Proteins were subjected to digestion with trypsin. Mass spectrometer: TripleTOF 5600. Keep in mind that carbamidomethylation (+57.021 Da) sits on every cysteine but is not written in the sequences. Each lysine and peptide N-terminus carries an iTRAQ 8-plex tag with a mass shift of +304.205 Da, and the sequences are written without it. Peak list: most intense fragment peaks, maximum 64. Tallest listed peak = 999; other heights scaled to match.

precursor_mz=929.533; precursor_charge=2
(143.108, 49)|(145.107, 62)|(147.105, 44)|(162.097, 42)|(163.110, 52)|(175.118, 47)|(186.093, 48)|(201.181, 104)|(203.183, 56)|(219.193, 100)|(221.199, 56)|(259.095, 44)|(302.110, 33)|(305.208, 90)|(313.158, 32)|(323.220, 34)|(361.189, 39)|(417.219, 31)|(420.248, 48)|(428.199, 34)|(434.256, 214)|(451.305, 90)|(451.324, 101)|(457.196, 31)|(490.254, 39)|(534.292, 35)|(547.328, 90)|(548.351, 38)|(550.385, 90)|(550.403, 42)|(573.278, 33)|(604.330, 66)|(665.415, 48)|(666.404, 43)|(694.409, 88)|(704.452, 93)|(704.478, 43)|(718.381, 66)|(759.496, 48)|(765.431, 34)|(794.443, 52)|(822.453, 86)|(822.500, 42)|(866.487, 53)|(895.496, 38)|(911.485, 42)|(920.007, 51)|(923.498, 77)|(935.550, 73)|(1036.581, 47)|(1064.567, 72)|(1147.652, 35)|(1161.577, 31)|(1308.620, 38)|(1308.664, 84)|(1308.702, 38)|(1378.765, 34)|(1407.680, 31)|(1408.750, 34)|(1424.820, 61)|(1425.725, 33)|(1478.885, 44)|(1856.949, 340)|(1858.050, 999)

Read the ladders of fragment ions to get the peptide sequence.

Precursor m/z = 929.533, charge = 2+, neutral mass = 1857.051 Da.

y ladder (C-terminus first), start = water + proton (19.018):
y1 451.324: +432.306 = K(+304.21)
y2 550.385: +99.061 = V
y3 665.415: +115.030 = D
y5 923.498: +258.083 = possibly E + E
y6 1036.581: +113.083 = L/I
Final y -> MH+: 821.48 = a stretch that the mass alone does not identify

In the b series, reading runs from the N-terminus and begins at a proton (1.007):
b1 434.256: +433.249 = E with the terminal +304.21
b3 694.409: +260.153 = tentatively F + L/I, order unknown
b5 935.550: +241.141 = tentatively L/I + Q, order unknown
b(n) 1308.664: +373.114 = a stretch that the mass alone does not identify
Whole peptide (MH+, less water) minus the last b ion: 531.38 = tentatively K(+304.21) + V, order unknown

b 694.409 plus y 1036.581 differs from the neutral mass plus two protons by 128.08 = Q

These steps get as far as E[260.153]QL[258.083]DVK, leaving the gaps open. L stands for leucine or isoleucine, which have the same mass.

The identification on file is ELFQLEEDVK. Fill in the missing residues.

260.153 Da is LF, whose residues add up to 260.152.
258.083 Da is EE, whose residues add up to 258.085.
Whole peptide: calculated 1857.035 Da, measured 1857.051.

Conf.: confident
Peak annotations:
- y1+, 451.324
- y2+, 550.385
- y3+, 665.415
- y5+, 923.498
- y6+, 1036.581
- b1+, 434.256
- b3+, 694.409
- b5+, 935.550
- b8+, 1308.664
- a3+, 666.404
- precursor+, 1858.050